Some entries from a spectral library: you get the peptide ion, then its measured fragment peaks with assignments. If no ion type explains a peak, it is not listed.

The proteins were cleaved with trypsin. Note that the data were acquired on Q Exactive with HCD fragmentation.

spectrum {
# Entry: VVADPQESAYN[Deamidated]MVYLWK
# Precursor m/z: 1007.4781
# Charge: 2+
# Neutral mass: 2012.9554
147.112	16 <y1>
159.091	19 <imm(W)>
171.148	45 <a2>
199.143	57 <b2>
286.138	22 <internal VAD>
333.191	37 <y2>
355.160	39 <internal PQE>
385.207	29 <b4>
446.275	18 <y3>
609.340	26 <y4>
739.362	13 <b7>
806.375	12 <y13-H2O++>
806.871	22 <y13-NH3++>
815.381	100 <y13++>
839.450	31 <y6>
954.473	48 <y7>
998.481	12 <precursor-H2O++>
1100.519	13 <y8-NH3>
1117.536	43 <y8>
1188.572	26 <y9>
1275.603	57 <y10>
1404.648	34 <y11>
1629.757	54 <y13>
}
ID confidence: 95%

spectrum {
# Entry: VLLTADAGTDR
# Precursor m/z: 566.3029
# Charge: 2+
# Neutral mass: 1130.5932
86.097	86 <imm(L/I)>
175.118	29 <y1>
185.164	95 <a2>
187.143	11 <internal LT-CO>
197.128	6 <internal LT-H2O>
213.159	100 <b2>
215.138	16 <internal LT>
290.145	6 <y2>
326.243	11 <b3>
395.174	8 <y8-NH3++>
448.213	14 <y4>
451.222	11 <y9-H2O++>
507.764	8 <y10-H2O++>
519.250	34 <y5>
634.276	35 <y6>
705.313	48 <y7>
806.361	89 <y8>
901.430	7 <y9-H2O>
919.444	77 <y9>
1032.528	6 <y10>
}
ID confidence: 99%